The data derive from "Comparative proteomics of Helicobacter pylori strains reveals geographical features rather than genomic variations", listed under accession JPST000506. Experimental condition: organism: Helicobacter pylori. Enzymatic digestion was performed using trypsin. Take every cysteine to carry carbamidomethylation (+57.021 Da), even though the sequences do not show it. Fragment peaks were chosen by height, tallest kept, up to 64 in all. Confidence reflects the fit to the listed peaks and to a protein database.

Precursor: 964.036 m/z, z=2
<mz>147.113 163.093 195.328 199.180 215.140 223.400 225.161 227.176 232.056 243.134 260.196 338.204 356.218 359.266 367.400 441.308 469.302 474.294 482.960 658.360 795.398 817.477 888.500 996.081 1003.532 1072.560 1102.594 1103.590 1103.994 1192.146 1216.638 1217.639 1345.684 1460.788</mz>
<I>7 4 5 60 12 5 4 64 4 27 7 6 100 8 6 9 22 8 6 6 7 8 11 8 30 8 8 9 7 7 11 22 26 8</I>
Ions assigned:
147.11 y(1)
199.18 a(2)
215.14 int. IE-CO
227.18 b(2)
243.13 int. IE
260.20 y(2)
338.20 b(3)-H2O
356.22 b(3)
359.27 y(3)
441.31 a(4)
469.30 b(4)
474.29 y(4)
817.48 y(7)
888.50 y(8)
1003.53 y(9)
1102.59 y(10)
1103.59 y(10) 13C
1216.64 y(11)
1345.68 y(12)
Assignment: IIELLENVDATEIDVLK [99%]
Modifications: none
Share of listed intensity explained: 80%
Backbone bonds with an ion: 13 of 16
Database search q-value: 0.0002
Protein match: Phosphoenolpyruvate synthase (ppsA, P56070)
Location: 63-79
Protein's organism: Helicobacter pylori
Neutral mass: 1926.057 Da
Order taken from the database: T11-I13